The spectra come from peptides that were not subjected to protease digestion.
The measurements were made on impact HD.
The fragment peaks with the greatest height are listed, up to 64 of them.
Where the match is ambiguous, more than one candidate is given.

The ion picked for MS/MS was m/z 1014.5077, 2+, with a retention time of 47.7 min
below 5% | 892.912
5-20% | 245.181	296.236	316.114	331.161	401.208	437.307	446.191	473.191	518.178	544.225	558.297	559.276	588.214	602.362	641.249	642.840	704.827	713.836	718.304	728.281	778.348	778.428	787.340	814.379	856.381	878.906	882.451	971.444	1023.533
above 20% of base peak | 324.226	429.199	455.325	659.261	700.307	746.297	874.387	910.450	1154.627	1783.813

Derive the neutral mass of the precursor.
The calculation (m/z − 1.00728) × 2 returns 2027.001 Da.

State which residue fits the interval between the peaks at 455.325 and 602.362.
The spacing comes out at 147.037. That corresponds to methionine (M) with oxidation, residue mass 147.035.

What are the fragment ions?
  245.181 y2
  316.114 b3
  324.226 int. PLI
  331.161 int. DSK
  401.208 a4
  429.199 b4
  446.191 int. DDSK
  455.325 y4
  473.191 int. DELD
  544.225 b5
  602.362 y5
  641.249 b6-H2O
  659.261 b6
  704.827 b14-H2O++
  713.836 b14++
  728.281 b7-H2O
  746.297 b7
  778.348 b15-H2O++
  787.340 b15++
  856.381 b8-H2O
  874.387 b8
  971.444 b9
  1154.627 y11
  1783.813 b17

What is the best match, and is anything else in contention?
ADELDDSKPPPSSSM(ox)PLIL, firm

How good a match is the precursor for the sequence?
+11.8 ppm, based on a calculated m/z of 1014.4957.

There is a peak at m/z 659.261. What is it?
The m/z 659.261 peak is b6, meaning the first 6 residues (ADELDD), charge 1+.

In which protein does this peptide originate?
Dystroglycan 1 (Cadr_000020343, A0A5N4CYC1), residues 634 to 652.

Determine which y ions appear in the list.
y2, y4, y5 and y11.